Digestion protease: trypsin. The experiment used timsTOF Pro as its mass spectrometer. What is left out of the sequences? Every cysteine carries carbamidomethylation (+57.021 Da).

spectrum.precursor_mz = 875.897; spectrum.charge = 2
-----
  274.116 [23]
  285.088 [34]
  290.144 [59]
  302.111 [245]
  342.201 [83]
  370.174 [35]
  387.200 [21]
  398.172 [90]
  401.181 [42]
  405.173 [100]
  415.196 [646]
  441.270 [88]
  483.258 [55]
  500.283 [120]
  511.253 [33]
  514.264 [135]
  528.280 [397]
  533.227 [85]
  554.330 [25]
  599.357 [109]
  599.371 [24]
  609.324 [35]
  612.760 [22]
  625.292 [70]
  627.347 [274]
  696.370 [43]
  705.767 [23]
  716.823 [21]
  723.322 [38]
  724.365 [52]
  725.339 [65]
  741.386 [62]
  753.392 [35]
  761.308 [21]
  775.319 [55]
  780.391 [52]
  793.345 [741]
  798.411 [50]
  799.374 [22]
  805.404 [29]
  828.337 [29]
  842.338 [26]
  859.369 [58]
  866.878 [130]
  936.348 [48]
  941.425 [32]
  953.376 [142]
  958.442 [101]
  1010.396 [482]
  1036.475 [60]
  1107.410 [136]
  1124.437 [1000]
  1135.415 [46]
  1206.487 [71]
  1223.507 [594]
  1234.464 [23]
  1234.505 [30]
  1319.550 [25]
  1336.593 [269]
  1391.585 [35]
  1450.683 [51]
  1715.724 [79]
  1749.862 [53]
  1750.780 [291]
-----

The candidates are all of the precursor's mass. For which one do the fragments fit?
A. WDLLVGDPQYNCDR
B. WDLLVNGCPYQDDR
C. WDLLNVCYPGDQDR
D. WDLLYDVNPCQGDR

B, peptide WDLLVNGCPYQDDR. Matches (b and y ions) = 9 for A, 17 for B, 10 for C and 7 for D.

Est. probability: 99%
Fragment ions: a2+ (274.116) | y2+ (290.144) | b2+ (302.111) | internal-DLL (342.201) | a3+ (387.200) | y3+ (405.173) | b3+ (415.196) | internal-DLLV (441.270) | a4+ (500.283) | b4+ (528.280) | y4+ (533.227) | a5+ (599.357) | b5+ (627.347) | y12-NH3++ (716.823) | b6-NH3+ (724.365) | y12++ (725.339) | b6+ (741.386) | y6+ (793.345) | b7+ (798.411) | y7-NH3+ (936.348) | y7+ (953.376) | b8+ (958.442) | y8+ (1010.396) | y9-NH3+ (1107.410) | y9+ (1124.437) | y10-NH3+ (1206.487) | y10+ (1223.507) | y11+ (1336.593) | prec+ (1750.780)